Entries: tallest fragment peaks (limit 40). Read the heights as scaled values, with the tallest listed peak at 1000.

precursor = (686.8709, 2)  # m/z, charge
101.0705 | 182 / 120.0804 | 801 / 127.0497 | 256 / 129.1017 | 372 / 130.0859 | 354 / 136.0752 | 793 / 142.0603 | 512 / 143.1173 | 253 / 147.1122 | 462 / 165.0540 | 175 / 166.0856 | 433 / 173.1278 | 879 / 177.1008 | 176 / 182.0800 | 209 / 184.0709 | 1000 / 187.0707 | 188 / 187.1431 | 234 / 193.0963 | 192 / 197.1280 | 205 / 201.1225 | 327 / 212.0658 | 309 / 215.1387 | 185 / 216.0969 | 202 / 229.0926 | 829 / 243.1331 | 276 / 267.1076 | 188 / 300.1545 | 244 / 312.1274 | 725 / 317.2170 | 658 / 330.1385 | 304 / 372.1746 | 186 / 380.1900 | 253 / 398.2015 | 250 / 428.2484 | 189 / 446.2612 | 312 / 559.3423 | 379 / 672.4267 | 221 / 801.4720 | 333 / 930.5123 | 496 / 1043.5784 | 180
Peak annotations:
y1: 147.11
y3: 317.22
y4: 446.26
y5: 559.34
y6: 672.43
y7: 801.47
y8: 930.51
b2: 229.09
b3: 330.14
y1-H2O: 129.10
y1-NH3: 130.09
y4-H2O: 428.25
b2-NH3: 212.07
b3-H2O: 312.13
LEG internal: 300.15
LEE internal: 372.17
Shortlist:
#1 [Carbamidomethyl]-GNTLEEILEGLK (prob. 0.55)
Measured neutral mass: 1371.727 Da

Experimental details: Protease used: trypsin. Fragmented using HCD.